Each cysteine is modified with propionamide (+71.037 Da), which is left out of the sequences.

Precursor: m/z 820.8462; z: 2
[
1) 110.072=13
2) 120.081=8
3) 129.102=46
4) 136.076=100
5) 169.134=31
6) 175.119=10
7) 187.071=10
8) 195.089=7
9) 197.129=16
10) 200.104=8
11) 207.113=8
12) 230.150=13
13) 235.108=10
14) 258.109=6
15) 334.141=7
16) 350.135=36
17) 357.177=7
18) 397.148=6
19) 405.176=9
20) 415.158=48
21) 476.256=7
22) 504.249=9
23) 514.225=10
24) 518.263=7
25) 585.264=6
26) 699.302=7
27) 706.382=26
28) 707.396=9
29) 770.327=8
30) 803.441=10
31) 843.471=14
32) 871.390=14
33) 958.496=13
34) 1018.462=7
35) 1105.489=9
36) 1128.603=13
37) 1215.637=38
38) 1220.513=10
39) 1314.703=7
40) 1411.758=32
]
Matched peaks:
imm Y: 136.08
y4: 415.16
b3: 350.14
y9: 871.39
imm H: 110.07
y12: 1220.51
b2: 187.07
int. YA: 235.11
y5: 514.23
y11: 1105.49
int. YA-CO: 207.11
imm F: 120.08
y10: 1018.46
y7: 699.30
int. HG: 195.09
y6: 585.26
y4-H2O: 397.15
Hits:
#1 ADYADSFTANAVHGSD, 0.99
Modified residues: none; Precursor mass error: +1.7 ppm; Share of listed intensity explained: 47%; Observed mass: 1639.678 Da; Termini: one end was not made by the enzyme; Residues the ladder does not order: A1-D2, T8-A9, H13-D16

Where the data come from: The protease here was trypsin. The data come from Q Exactive.